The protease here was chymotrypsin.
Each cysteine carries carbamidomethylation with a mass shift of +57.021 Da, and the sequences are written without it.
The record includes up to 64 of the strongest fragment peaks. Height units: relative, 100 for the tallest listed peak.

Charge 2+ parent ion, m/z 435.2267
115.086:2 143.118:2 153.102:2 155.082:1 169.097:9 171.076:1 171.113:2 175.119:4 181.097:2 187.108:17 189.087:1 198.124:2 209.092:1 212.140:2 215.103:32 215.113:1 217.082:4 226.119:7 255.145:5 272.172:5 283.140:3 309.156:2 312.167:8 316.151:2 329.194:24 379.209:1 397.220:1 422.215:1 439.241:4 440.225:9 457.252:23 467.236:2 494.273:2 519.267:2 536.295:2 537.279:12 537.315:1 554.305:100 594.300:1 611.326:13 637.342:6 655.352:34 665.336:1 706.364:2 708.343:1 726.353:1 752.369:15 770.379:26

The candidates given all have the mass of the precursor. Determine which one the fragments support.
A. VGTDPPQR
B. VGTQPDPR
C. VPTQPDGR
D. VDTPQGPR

Selected: D, VDTPQGPR.

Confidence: confident
Peaks accounted for:
155.082  internal GP
175.119  y(1)
187.108  a(2)
189.087  internal DT-CO
198.124  internal PQ-CO
215.103  b(2)
217.082  internal DT
226.119  internal PQ
255.145  y(2)-NH3
272.172  y(2)
283.140  internal PQG
312.167  y(3)-NH3
316.151  b(3)
329.194  y(3)
439.241  y(4)-H2O
440.225  y(4)-NH3
457.252  y(4)
537.279  y(5)-NH3
554.305  y(5)
637.342  y(6)-H2O
655.352  y(6)
752.369  y(7)-H2O
770.379  y(7)